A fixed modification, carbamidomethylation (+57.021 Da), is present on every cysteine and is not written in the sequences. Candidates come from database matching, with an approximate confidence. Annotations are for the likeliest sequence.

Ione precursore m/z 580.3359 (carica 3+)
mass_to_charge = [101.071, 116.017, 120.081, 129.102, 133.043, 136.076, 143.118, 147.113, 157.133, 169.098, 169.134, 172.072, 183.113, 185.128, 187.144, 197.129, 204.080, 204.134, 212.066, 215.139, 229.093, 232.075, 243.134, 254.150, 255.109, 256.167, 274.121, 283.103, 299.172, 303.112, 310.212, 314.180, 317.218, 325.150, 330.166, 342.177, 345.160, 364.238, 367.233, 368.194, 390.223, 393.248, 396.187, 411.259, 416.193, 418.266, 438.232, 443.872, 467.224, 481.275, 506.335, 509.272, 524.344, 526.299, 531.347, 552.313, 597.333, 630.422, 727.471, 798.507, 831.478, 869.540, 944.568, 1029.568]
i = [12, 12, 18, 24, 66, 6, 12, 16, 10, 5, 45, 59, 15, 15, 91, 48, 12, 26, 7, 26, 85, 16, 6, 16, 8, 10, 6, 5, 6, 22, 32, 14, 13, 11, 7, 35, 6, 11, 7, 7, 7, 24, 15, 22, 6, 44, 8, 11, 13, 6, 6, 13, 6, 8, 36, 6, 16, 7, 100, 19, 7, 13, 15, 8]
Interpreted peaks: y1 (147.113) | y2 (204.134) | y3 (317.218) | y4 (418.266) | y5 (531.347) | y6 (630.422) | y7 (727.471) | y7++ (364.238) | y8 (798.507) | y9 (869.540) | y10 (1029.568) | b2 (172.072) | b3 (229.093) | b4 (342.177) | b6 (526.299) | b7 (597.333) | y1-H2O (129.102) | b3-NH3 (212.066) | b4-NH3 (325.150) | b5-NH3 (438.232) | b6-NH3 (509.272) | a4 (314.180) | int(IA-CO) (157.133) | int(AP) (169.098) | int(PV-CO) (169.134) | int(IA) (185.128) | int(LT-CO) (187.144) | int(PV) (197.129) | int(CA-CO) (204.080) | int(LT) (215.139) | int(CA) (232.075) | int(IAA) (256.167) | int(IC) (274.121) | int(CAA) (303.112) | int(PVL) (310.212) | int(AIC) (345.160) | int(PVLT) (411.259) | int(AAIC) (416.193) | int(PVLTL) (524.344) | C(cam) immonium (133.043)
Interpretation: NGGIIAAICAAPVLTLGK (confidence 0.99)
Mass error: +2.7 ppm
Matched intensity: 80%
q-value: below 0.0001

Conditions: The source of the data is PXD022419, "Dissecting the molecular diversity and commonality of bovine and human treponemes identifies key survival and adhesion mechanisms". Sample details: material: cell pellet. The protease here was trypsin. Note that the instrument was Q Exactive.